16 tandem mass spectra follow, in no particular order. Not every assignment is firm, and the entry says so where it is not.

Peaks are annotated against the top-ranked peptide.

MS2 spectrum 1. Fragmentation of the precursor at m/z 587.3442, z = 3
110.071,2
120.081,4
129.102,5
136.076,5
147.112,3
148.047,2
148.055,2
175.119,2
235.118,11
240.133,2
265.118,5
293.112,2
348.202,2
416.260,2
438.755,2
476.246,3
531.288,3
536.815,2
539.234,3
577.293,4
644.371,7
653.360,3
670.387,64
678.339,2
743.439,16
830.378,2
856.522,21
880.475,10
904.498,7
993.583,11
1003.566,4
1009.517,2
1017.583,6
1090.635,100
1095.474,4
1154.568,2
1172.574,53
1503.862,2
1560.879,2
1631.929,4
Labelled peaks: 1090.635 y9, 670.387 b6, 856.522 y7, 743.439 y6, 235.118 internal PH, 993.583 y8, 644.371 y5, 904.498 b8, 1017.583 b9, 1631.929 y14, 120.081 b3-H2O²⁺, 653.360 b6-NH3, 531.288 y4, 1560.879 y13, 416.260 y3, 536.815 y9-H2O²⁺, 1503.862 y12, 240.133 b3-NH3, 175.119 y1, 348.202 internal PHL, 110.071 immonium H
Best hit: KAGK[+57.0215]LDPHLVLDQLR (outside chance); or KAGKLD[+57.0215]PHLVLDQLR (outside chance); or [+57.0215]-KAGKLDPHLVLDQLR (outside chance)
Too few site-determining ions to place the modification firmly.
Neutral mass: 1759.011 Da

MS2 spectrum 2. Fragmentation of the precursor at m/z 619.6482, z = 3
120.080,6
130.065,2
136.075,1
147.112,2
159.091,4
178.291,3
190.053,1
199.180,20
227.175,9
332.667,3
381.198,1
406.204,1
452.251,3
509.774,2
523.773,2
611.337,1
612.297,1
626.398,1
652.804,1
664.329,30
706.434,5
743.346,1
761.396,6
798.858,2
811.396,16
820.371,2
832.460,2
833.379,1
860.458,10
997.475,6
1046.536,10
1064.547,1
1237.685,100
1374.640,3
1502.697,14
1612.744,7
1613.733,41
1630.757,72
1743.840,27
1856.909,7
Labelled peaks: none
Best hit: not identified
Neutral mass: 1855.923 Da

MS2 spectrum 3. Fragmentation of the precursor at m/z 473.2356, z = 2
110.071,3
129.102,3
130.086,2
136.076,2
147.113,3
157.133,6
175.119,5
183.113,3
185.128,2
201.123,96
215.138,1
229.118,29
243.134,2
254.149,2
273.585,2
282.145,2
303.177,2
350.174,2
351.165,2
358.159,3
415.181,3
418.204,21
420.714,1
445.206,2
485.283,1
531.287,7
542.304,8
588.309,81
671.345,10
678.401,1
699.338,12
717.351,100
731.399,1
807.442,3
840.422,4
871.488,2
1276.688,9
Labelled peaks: 717.351 y6, 201.123 a2, 588.309 y5, 229.118 b2, 418.204 y3, 699.338 y6-H2O, 531.287 y4, 175.119 y1, 415.181 b4, 358.159 b3, 303.177 y2, 350.174 y6-H2O²⁺, 243.134 internal LE, 215.138 internal LE-CO
Best hit: DLEGLS[+27.9949]QR (probable)
Explained intensity: 83%; From protein: Myosin-9 (Myh9, Q8VDD5); Protein's organism: Mus musculus; Neutral mass: 944.457 Da; Order taken from the database: D1-L2

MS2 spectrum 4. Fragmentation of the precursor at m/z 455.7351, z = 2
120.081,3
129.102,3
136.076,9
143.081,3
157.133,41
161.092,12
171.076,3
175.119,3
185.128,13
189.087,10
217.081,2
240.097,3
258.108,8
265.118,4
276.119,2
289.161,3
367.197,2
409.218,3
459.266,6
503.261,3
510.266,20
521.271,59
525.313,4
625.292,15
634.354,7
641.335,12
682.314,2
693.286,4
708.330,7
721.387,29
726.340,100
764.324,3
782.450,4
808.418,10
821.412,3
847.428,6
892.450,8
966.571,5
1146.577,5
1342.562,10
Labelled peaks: 726.340 y6, 157.133 a2, 510.266 y4, 625.292 y5, 185.128 b2, 189.087 internal TD-CO, 136.076 immonium Y, 708.330 y6-H2O, 175.119 y1, 821.412 y7-H2O, 409.218 y3, 217.081 internal TD
Best hit: AITDTAYR (secure)
Explained intensity: 50%; From protein: Myosin-9 (Myh9, Q8VDD5); Protein's organism: Mus musculus; Neutral mass: 909.456 Da; Cleavage: one end was not made by the enzyme; Order taken from the database: A1-I2, A6-Y7

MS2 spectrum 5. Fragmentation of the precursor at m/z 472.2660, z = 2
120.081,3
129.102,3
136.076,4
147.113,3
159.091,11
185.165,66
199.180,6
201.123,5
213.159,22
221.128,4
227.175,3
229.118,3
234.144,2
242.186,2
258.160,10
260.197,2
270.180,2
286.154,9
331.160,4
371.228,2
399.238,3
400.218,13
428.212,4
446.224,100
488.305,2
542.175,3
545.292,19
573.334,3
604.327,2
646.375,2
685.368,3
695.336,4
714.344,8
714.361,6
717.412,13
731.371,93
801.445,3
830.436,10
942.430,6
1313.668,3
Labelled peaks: 446.224 y4, 731.371 y6, 185.165 a2, 213.159 b2, 545.292 y5, 159.091 immonium W, 258.160 internal VW-CO, 830.436 y7, 286.154 internal VW, 714.344 y6-NH3, 331.160 y3-H2O, 428.212 y4-H2O, 129.102 y1-H2O, 399.238 b3, 147.113 y1, 234.144 y2
Best hit: LVWVPS[+27.9949]SK (probable)
Explained intensity: 79%; From protein: Myosin-9 (Myh9, Q8VDD5); Protein's organism: Mus musculus; Neutral mass: 942.517 Da; Order taken from the database: P5-S6

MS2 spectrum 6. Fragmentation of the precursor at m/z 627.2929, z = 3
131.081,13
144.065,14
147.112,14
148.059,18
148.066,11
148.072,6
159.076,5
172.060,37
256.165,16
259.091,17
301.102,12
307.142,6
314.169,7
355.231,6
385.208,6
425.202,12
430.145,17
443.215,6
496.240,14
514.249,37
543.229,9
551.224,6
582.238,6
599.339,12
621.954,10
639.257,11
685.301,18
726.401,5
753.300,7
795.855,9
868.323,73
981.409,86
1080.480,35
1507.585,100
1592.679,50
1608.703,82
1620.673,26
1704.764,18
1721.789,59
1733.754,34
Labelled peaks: none
Best hit: unknown
Neutral mass: 1878.857 Da

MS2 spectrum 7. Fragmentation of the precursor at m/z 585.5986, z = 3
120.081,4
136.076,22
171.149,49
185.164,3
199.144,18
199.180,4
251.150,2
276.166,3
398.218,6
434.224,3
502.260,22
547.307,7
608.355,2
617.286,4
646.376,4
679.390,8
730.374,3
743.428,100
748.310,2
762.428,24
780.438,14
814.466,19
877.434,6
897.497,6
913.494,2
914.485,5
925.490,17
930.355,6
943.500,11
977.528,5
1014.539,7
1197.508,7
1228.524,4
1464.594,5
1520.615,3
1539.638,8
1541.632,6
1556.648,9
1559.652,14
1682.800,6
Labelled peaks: none
Best hit: not identified
Neutral mass: 1753.774 Da

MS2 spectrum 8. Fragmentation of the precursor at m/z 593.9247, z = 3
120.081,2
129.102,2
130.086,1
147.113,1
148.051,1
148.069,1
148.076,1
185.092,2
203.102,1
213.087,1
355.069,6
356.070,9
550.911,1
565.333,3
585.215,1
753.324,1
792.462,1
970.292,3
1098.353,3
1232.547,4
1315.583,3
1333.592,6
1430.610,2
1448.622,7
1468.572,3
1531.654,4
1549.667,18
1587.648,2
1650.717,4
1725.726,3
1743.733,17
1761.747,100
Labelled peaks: 1549.667 y14, 1448.622 y13, 1333.592 y12, 1650.717 y15, 1531.654 y14-H2O, 1232.547 y11, 1098.353 b10-H2O, 565.333 y5, 970.292 b9-H2O, 1315.583 y12-H2O, 1468.572 b14-H2O, 1430.610 y13-H2O, 120.081 immonium F, 129.102 y1-H2O, 792.462 y7, 147.113 y1, 550.911 y15³⁺, 203.102 a2, 130.086 y1-NH3, 213.087 b2-H2O
Best hit: ETTDTDTADQVIASFK + a calcium ion in place of two protons (+37.947 Da) (site open) (probable)
From protein: Alpha-actinin-4 (Actn4, P57780); Protein's organism: Mus musculus; Neutral mass: 1778.752 Da

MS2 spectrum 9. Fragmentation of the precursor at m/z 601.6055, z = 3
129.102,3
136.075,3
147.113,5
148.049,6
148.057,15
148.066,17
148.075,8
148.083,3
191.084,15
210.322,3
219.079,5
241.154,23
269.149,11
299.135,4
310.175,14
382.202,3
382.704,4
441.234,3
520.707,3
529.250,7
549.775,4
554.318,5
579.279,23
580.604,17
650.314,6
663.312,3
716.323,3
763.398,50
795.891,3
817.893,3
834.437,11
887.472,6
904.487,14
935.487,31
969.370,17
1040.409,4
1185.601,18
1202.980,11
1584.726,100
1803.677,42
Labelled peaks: 1584.726 y15, 763.398 y7, 969.370 b9, 191.084 a2, 310.175 y2, 834.437 y8, 147.113 y1, 219.079 b2, 1040.409 b10, 382.202 y7²⁺, 129.102 y1-H2O, 136.075 immonium Y
Best hit: M[+15.9949]APYQGPDAAPGALDYK with a sodium ion in place of a proton (+21.982 Da); the site is not settled (uncertain)
Neutral mass: 1801.795 Da

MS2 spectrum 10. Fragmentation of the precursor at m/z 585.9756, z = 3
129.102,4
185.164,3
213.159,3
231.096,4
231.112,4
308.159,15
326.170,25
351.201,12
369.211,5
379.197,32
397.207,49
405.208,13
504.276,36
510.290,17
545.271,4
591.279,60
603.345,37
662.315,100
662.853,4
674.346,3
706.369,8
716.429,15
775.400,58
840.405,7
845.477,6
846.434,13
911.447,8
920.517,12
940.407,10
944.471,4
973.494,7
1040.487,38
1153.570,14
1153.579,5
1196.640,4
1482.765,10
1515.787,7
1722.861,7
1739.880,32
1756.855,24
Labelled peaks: 1040.487 b10, 603.345 y5, 504.276 y4, 716.429 y6, 1153.570 b11, 405.208 y3, 911.447 b9, 840.405 b8, 845.477 y7
Best hit: AKIEES[+27.9949]PGAELVVTER (outside chance); or [+27.9949]-AKIEESPGAELVVTER (outside chance)
Too few site-determining ions to place the modification firmly.
Neutral mass: 1754.905 Da

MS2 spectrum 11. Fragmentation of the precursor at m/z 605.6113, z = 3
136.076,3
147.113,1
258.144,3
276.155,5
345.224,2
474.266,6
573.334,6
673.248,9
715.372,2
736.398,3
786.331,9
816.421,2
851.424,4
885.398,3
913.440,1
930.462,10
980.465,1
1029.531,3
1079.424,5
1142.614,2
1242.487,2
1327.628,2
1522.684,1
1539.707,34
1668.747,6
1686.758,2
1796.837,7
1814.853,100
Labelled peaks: 474.266 y4, 573.334 y5, 1079.424 b9, 851.424 y7, 136.076 immonium Y, 736.398 y6, 345.224 y3, 1242.487 b10, 980.465 y8
Best hit: NKDQGT[+27.9949]YEDYVEGLR (outside chance); or [+27.9949]-NKDQGTYEDYVEGLR (outside chance)
Too few site-determining ions to place the modification firmly.
Neutral mass: 1813.812 Da

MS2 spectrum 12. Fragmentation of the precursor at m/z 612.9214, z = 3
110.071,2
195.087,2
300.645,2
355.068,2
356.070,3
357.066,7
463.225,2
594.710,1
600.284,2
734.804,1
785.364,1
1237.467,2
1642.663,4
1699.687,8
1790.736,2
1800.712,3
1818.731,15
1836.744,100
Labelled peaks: 1836.744 prec, 1699.687 y18, 1642.663 y17, 463.225 y5, 195.087 b2, 110.071 immonium H, 300.645 y6²⁺, 1237.467 b13, 600.284 y6, 785.364 y8, 734.804 y15²⁺
Best hit: HGSSSGS[+27.9949]SSSYGQHGSGSR (outside chance); or HGSSSGSS[+27.9949]SSYGQHGSGSR (outside chance); or HGSSSGSSS[+27.9949]SYGQHGSGSR (outside chance); or HGSSSGSSSS[+27.9949]YGQHGSGSR (outside chance)
Too few site-determining ions to place the modification firmly.
Neutral mass: 1835.742 Da

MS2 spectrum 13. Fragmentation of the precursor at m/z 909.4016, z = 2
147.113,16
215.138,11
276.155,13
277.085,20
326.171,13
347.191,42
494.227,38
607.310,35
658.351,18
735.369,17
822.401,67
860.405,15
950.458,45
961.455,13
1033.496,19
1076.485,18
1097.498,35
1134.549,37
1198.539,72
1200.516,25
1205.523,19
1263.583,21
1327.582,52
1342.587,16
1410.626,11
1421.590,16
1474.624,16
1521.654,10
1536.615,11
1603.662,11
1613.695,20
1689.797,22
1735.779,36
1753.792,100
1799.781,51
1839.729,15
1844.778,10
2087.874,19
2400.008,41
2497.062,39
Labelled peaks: 822.401 y7, 950.458 y8, 347.191 y3, 494.227 y4, 607.310 y5, 735.369 y6, 147.113 y1, 1474.624 y12, 326.171 b3-H2O, 276.155 y2, 1410.626 y12-CH4SO, 215.138 b2, 1603.662 y13
Best hit: LTEMETM[+31.9898]QSQLM[+15.9949]AEK (favoured); or LTEM[+31.9898]ETMQSQLM[+15.9949]AEK (outside chance)
Too few site-determining ions to place the modification firmly.
From protein: Myosin-9 (Myh9, Q8VDD5); Protein's organism: Mus musculus; Neutral mass: 1816.789 Da

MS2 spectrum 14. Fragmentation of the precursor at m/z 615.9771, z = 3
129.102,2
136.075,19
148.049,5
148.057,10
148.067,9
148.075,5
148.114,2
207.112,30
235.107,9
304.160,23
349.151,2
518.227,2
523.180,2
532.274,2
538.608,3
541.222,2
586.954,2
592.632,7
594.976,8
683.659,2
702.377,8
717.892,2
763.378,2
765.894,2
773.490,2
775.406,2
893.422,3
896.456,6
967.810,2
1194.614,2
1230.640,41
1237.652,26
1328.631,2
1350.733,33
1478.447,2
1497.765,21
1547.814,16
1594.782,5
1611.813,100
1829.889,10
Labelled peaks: 1611.813 y13, 1350.733 y11, 207.112 a2, 1237.652 y10, 304.160 y2, 1497.765 y12, 136.075 immonium Y, 1547.814 y13-CH4SO, 235.107 b2, 702.377 y6, 896.456 y7, 1594.782 y13-NH3, 532.274 y4, 349.151 b3
Best hit: AYNM[+15.9949]LDIIH[+57.0215]AVIDER (favoured)
Neutral mass: 1844.909 Da

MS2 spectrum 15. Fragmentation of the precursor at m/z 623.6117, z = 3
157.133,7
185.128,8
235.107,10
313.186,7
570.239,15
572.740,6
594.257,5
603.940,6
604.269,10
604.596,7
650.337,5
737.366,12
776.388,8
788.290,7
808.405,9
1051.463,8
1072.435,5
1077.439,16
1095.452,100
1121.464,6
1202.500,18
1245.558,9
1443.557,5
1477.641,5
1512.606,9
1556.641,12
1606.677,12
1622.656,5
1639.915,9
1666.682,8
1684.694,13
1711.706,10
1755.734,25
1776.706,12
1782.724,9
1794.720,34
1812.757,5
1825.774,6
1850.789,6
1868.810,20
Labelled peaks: 1755.734 y14, 1868.810 prec, 1684.694 y13, 1556.641 y12, 776.388 y6, 1666.682 y13-H2O, 185.128 b2, 313.186 b3, 157.133 a2, 1443.557 y11
Best hit: IAQLEEQLDNETKER + an iron(III) ion in place of three protons (+52.911 Da) (site open) (uncertain)
Neutral mass: 1867.813 Da

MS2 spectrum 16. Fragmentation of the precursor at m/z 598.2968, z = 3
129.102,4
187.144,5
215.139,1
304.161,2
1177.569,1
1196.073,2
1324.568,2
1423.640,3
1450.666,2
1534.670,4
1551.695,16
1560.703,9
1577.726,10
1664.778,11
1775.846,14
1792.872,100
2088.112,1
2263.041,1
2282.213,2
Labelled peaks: 1792.872 prec, 1551.695 y13, 1664.778 y14, 1534.670 y13-NH3, 1423.640 y12, 1324.568 y11, 304.161 y2
Best hit: KIQVLQQQADDAEER with a sodium ion in place of a proton (+21.982 Da); the site is not settled (uncertain)
Neutral mass: 1791.869 Da

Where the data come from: Organism: Mus musculus. Digestion was done with trypsin. Instrument for these spectra: Orbitrap Fusion Lumos. Fragment m/z values are singly charged equivalents where a charge could be assigned, and as recorded otherwise.